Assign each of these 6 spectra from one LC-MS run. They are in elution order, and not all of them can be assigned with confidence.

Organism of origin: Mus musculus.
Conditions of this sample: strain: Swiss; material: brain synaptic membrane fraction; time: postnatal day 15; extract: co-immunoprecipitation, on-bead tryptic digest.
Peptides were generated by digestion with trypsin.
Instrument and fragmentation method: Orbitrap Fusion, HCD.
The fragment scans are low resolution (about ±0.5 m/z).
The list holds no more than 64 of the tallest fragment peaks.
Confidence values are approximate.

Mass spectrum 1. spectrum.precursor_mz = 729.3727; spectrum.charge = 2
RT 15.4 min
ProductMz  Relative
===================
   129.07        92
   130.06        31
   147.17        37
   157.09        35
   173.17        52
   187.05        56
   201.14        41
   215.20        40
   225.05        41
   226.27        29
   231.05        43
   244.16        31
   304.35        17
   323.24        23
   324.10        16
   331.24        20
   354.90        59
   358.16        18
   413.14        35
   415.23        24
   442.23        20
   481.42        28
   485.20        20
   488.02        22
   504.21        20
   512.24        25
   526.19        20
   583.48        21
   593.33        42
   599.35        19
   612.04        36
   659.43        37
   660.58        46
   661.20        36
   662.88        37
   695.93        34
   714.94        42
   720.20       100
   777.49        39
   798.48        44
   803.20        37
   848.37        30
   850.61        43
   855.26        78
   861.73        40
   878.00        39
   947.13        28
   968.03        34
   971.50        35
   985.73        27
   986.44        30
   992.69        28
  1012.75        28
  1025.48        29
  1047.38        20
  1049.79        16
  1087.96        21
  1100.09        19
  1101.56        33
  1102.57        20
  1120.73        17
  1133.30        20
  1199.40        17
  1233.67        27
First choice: HSLFNTETAVNPK (prob. 99%)
Protein match: NHS-like protein 2 (Nhsl2, B1AXH1)
Observed mass: 1456.731 Da
What each peak is: {"y1 +K": 147.17, "y2 +P": 244.16, "y3 +N": 358.16, "y10": 1120.73, "y11 +L": 1233.67, "y12^2+ +S": 661.20, "b2 +HS": 225.05, "b4 +LF": 485.20, "b5 +N": 599.35, "b7^2+ +TE": 415.23, "y1-18": 129.07, "precursor-18^2+": 720.20}

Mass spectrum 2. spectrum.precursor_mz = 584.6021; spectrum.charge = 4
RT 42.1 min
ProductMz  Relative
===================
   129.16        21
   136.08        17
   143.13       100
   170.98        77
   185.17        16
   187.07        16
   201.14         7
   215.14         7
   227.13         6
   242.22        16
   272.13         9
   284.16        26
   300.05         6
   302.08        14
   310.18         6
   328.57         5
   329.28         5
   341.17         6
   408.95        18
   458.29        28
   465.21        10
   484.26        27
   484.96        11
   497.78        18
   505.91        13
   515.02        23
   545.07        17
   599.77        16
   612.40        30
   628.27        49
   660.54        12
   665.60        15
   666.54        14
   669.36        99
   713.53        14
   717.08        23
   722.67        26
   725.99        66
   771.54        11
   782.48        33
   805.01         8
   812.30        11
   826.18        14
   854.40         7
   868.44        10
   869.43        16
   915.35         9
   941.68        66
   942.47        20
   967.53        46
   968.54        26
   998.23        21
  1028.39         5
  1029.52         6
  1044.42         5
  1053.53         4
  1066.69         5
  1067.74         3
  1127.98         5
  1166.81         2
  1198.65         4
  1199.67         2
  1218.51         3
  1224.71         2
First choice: AVAVLPTTHNHKVPVLISPTLK (prob. 99%)
Protein match: Tyrosine-protein kinase ABL2 (Abl2, Q4JIM5)
Observed mass: 2334.379 Da
What each peak is: {"y4": 458.29, "y5 +S": 545.07, "y7 +LI": 771.54, "y9 +PV": 967.53, "y9^2+": 484.26, "y10 +V": 1066.69, "y17^2+": 941.68, "y17^3+": 628.27, "y18^2+ +L": 998.23, "y20^3+ +AV": 722.67, "b2 +AV": 170.98, "b4 +AV": 341.17, "y1-18": 129.16, "b20-18^2+": 1029.52, "a2": 143.13, "b3 or y2-18": 242.22, "y9 M+1": 968.54, "y10 M+1": 1067.74}

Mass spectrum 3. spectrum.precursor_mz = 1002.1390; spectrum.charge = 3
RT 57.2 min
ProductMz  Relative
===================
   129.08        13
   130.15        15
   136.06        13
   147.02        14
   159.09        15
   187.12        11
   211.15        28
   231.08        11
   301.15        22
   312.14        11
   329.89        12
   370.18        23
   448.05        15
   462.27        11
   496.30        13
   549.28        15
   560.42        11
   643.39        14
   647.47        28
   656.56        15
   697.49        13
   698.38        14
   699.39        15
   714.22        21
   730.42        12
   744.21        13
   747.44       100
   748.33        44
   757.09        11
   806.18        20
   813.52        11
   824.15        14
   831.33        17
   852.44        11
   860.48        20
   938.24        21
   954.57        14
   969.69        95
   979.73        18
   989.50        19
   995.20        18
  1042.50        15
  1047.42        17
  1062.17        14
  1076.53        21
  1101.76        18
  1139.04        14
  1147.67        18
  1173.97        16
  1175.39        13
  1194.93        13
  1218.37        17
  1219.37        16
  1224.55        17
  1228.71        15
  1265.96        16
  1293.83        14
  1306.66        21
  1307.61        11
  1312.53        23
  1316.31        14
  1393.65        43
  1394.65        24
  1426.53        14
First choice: VNRPGWNEEDDISVSDDSELPTSTTLK (prob. 99%)
Protein match: Myotubularin-related protein 13 (Sbf2, E9PXF8)
Observed mass: 3003.395 Da
What each peak is: {"y1 +K": 147.02, "y4 +TTL": 462.27, "y5 +S": 549.28, "y7 +PT": 747.44, "y8 +L": 860.48, "y9 +E": 989.50, "y10 +S": 1076.53, "y12 +DD": 1306.66, "y13 +S": 1393.65, "y13^2+": 697.49, "b3 +VNR": 370.18, "b11": 1312.53, "b13^2+ +IS": 757.09, "b22^2+": 1228.71, "y1-18": 129.08, "y7-17": 730.42, "y21-18^2+": 1139.04, "a5": 496.30, "imm(W)": 159.09, "y7 M+1": 748.33, "y12 M+1": 1307.61, "y13 M+1": 1394.65}

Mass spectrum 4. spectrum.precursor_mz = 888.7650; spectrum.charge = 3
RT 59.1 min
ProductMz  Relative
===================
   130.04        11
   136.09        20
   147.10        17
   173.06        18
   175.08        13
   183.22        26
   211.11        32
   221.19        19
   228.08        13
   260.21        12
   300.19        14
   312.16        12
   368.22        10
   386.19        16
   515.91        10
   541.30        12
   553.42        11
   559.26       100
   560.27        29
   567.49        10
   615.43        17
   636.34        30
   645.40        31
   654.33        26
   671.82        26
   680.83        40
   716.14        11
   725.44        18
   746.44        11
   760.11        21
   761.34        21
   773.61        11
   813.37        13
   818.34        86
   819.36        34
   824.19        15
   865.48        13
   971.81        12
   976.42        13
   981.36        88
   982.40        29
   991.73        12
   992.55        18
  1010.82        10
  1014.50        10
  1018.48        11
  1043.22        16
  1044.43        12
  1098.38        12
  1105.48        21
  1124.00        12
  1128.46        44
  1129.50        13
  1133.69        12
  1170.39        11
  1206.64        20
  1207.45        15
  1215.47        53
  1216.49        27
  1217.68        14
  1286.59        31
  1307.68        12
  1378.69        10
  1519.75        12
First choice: SSASAIHPPGSLTTAASFYGSDPSDLK (prob. 99%)
Protein match: Microtubule-associated tumor suppressor candidate 2 homolog (Mtus2, Q3UHD3)
Observed mass: 2663.273 Da
What each peak is: {"y1 +K": 147.10, "y2 +L": 260.21, "y5 +PSD": 559.26, "y7 +SD": 761.34, "y8 +G": 818.34, "y9 +Y": 981.36, "y10 +F": 1128.46, "y11 +S": 1215.47, "y12 +A": 1286.59, "b2 +SS": 175.08, "b11": 992.55, "b12 +L": 1105.48, "b12^2+": 553.42, "b13 +T": 1206.64, "b14 +T": 1307.68, "b15 +A": 1378.69, "b16^2+ +A": 725.44, "y1-17": 130.04, "y5-18": 541.30, "b3-18": 228.08, "b5-18": 386.19, "b7-18": 636.34, "b14-18^2+": 645.40, "b15-18^2+": 680.83, "b7 or b14^2+": 654.33, "imm(Y)": 136.09, "y5 M+1": 560.27, "y8 M+1": 819.36, "y9 M+1": 982.40, "y10 M+1": 1129.50, "b13 M+1": 1207.45, "y11 M+1": 1216.49}

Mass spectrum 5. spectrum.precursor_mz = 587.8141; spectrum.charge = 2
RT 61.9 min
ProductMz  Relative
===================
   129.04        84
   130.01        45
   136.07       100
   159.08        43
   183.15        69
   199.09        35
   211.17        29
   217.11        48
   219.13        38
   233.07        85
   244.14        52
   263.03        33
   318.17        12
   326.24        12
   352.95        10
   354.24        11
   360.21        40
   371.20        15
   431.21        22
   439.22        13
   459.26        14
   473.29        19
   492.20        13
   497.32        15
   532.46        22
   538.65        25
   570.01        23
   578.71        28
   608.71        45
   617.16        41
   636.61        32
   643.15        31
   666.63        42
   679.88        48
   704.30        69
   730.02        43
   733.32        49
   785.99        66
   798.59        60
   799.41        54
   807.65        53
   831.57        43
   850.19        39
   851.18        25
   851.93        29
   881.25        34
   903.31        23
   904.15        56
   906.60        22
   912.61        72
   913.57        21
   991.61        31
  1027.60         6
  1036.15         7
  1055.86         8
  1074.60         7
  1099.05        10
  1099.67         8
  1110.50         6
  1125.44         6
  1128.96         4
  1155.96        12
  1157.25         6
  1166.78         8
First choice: no confident match
Observed mass: 1173.614 Da

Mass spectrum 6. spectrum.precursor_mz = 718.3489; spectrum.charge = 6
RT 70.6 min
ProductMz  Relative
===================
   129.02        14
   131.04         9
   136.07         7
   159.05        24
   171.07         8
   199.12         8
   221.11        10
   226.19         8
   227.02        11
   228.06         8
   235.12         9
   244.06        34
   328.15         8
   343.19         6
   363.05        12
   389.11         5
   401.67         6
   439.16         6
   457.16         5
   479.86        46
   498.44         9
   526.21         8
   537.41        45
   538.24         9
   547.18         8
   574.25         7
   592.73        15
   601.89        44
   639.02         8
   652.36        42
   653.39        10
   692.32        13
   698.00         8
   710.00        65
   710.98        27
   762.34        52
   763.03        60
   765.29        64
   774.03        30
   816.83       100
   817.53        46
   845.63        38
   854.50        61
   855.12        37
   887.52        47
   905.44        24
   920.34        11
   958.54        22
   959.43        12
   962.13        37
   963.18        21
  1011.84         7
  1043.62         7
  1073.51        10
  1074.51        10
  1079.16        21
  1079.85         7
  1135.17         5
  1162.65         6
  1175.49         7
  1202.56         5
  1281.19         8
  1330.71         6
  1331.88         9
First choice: ASDDWWEGRHNGIDGLIPHQYIVVQDTEDGVVERSSPK (prob. 99%)
Protein match: SLIT-ROBO Rho GTPase-activating protein 2 (Srgap2, Q91Z67)
Observed mass: 4304.050 Da
What each peak is: {"y2 +PK": 244.06, "y5 +RSS": 574.25, "y7^2+ +VE": 401.67, "y9 +GV": 958.54, "y9^2+": 479.86, "y10 +D": 1073.51, "y10^2+": 537.41, "y11 +E": 1202.56, "y11^2+": 601.89, "y12^2+ +T": 652.36, "y13^2+ +D": 710.00, "y14^2+ +Q": 774.03, "b4": 389.11, "b16^2+": 905.44, "b17^2+ +I": 962.13, "b19^2+ +PH": 1079.16, "b20^3+ +Q": 762.34, "b21^3+ +Y": 816.83, "b22^2+ +I": 1281.19, "b22^3+": 854.50, "b23^2+ +V": 1330.71, "b23^3+": 887.52, "y1-18": 129.02, "y2-18": 226.19, "y2-17": 227.02, "a2": 131.04, "a5": 547.18, "b13^2+ or y20^3+": 763.03, "imm(Y)": 136.07, "y9 M+1": 959.43}